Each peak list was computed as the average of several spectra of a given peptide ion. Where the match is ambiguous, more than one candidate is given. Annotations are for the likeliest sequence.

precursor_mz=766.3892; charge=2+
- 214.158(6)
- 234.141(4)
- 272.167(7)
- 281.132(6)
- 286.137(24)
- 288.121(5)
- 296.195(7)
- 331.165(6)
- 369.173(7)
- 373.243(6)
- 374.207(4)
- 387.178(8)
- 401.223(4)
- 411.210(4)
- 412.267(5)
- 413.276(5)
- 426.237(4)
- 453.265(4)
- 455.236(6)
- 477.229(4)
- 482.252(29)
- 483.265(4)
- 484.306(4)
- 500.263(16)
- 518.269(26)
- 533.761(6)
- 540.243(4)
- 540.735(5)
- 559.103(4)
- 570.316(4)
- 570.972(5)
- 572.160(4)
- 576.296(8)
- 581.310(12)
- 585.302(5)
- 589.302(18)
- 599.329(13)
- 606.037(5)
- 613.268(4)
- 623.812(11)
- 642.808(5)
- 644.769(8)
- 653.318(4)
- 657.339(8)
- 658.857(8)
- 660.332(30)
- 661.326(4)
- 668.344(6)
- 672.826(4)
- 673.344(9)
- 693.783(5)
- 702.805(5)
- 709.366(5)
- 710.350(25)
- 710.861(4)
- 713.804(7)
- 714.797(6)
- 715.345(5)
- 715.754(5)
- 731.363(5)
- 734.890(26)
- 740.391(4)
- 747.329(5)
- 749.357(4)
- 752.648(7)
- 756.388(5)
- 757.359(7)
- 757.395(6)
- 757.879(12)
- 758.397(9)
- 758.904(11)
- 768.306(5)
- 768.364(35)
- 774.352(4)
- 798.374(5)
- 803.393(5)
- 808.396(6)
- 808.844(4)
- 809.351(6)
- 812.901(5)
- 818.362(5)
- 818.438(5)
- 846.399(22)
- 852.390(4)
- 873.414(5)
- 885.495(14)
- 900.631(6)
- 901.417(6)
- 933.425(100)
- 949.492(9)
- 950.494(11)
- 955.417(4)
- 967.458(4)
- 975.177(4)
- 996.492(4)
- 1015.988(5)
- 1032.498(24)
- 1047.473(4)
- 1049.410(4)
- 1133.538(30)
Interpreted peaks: y3 374.21 | y5 518.27 | y6 589.30 | y7 660.33 | y8 731.36 | y9 846.40 | y10 933.43 | y11 1032.50 | y12 1133.54 | y13++ 623.81 | b3 286.14 | b5 500.26 | b6 599.33 | y14-NH3++ 672.83 | b5-H2O 482.25 | b6-H2O 581.31 | b7-H2O 668.34 | b11-H2O 996.49 | prec-H2O++ 757.36 | prec-NH3++ 757.88 | y7 isotope 661.33
Peptide: VADLTVSDAAAGSAQR, probability 99%
Modified residues: none
Elemental formula: C62H106N20O25
Calculated mass: 1530.7638 Da
Cleavages seen: 10 of 15
Residues whose order the peaks leave open: V1-D3, G12-S13, A14-R16

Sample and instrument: The specimen is from Zea mays. Fragmentation | CID.